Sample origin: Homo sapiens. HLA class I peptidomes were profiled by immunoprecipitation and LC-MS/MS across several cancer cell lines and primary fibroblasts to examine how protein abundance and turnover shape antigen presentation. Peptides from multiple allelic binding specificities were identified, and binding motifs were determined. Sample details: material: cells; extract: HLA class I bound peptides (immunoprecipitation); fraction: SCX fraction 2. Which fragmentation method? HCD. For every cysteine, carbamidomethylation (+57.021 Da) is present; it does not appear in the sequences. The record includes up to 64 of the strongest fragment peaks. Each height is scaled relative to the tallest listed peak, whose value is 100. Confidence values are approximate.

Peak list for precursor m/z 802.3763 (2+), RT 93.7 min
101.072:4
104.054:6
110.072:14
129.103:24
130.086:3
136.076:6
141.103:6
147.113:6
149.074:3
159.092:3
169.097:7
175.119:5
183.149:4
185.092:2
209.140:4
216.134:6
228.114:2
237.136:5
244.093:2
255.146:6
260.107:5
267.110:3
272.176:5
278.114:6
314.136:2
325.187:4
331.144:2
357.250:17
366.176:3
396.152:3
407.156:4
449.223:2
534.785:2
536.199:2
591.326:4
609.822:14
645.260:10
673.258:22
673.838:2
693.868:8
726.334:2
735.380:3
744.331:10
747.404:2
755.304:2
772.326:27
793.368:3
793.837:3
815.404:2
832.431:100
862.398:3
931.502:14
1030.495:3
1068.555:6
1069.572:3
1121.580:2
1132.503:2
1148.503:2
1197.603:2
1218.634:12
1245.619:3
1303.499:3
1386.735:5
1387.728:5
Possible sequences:
  YNEQ[Deamidated]HVPGSPFTAR: secure, 99%
Mods: deamidation on Q4
Molecular formula: C71H102N20O23
Calculated mass: 1602.7427 Da
Mass error: -2.9 ppm
Intensity explained: 59%
Organism: Homo sapiens
Precursor neutral mass: 1602.738 Da
Ion assignments:
175.12	y1
591.33	y5
735.38	y7
832.43	y8
931.50	y9
1068.56	y10
534.79	y10++
1197.60	y11
278.11	b2
407.16	b3
536.20	b4
673.26	b5
772.33	b6
815.40	y8-NH3
260.11	b2-H2O
755.30	b6-NH3
645.26	a5
744.33	a6
793.37	parent-H2O++
185.09	int. SP
209.14	int. HV-CO
237.14	int. HV
244.09	int. NE
267.11	int. Q[Deamidated]H
366.18	int. Q[Deamidated]HV
396.15	int. EQ[Deamidated]H
110.07	immonium H
136.08	immonium Y